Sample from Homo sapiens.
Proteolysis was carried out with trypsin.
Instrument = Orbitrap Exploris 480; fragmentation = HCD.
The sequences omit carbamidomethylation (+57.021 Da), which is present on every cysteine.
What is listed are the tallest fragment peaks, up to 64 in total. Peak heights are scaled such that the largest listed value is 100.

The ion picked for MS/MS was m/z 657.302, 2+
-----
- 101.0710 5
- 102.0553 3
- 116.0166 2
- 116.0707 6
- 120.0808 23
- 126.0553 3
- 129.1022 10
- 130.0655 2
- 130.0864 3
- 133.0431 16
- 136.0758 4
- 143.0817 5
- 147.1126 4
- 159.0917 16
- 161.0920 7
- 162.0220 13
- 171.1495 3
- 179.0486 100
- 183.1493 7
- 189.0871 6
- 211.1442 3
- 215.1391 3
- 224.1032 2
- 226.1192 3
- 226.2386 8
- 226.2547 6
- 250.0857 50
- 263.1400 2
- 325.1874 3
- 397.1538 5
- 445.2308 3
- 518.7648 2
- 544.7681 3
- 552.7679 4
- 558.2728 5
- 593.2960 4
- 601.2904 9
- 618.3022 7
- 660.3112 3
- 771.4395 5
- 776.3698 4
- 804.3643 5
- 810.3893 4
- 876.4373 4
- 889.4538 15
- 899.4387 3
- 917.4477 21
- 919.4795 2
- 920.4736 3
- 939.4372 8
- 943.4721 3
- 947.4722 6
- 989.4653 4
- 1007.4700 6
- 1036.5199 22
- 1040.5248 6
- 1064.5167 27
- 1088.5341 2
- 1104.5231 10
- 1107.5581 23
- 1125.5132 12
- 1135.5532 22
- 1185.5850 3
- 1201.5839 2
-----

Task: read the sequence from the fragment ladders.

Precursor record: m/z 657.302 | charge 2+ | neutral mass 1312.589 Da.

The y series goes from the C-terminus, and its starting value is water plus a proton (19.018):
y1 179.0486: +160.0308 = C(+57.02)
y2 250.0857: +71.0371 = A
y3 397.1538: +147.0681 = F
y 810.3893: +413.2355 = a stretch that the mass alone does not identify
y 939.4372: +129.0479 = E
y 1125.5132: +186.0760 = W
Going from the last y ion to the whole peptide (MH+): 188.08 = a gap, perhaps S + T

b series, N-terminal end first, starting from the mass of a proton (1.007):
b2 189.0871: +188.0798 = a gap, perhaps G + M, or S + T
b 660.3112: +471.2241 = a stretch that the mass alone does not identify
b 804.3643: +144.0531 = a gap, perhaps G + S
b 917.4477: +113.0834 = L/I
b 1064.5167: +147.0690 = F
b 1135.5532: +71.0365 = A
Delta mass, final b ion to full peptide (MH+ minus water): 160.03 = C(+57.02)

The complement of y 810.3893 lies 156.10 from b 660.3112: R

So far the sequence reads (188.0798 Da)WER(144.0531 Da)LFAC, with masses in place of the unread parts. Leu and Ile weigh the same, so both are written L.

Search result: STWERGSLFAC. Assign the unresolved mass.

Gap 188.0798 -> ST (188.080)
Gap 144.0531 -> GS (144.053)
Total: 1312.587 Da calculated, 1312.589 Da from the precursor.

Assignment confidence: confident, 99%
Fragment matches: 179.0486 is y1, 250.0857 is y2, 1064.5167 is b9, 1107.5581 is a10, 120.0808 is Imm-F, 1036.5199 is a9, 1135.5532 is b10, 917.4477 is b8, 133.0431 is Imm-C(cam), 159.0917 is Imm-W, 889.4538 is a8, 1125.5132 is y9, 939.4372 is y8, 161.0920 is a2, 189.0871 is b2, 804.3643 is b7, 397.1538 is y3, 810.3893 is y7, 776.3698 is a7, 660.3112 is b5, 102.0553 is Imm-E, 899.4387 is b8-H2O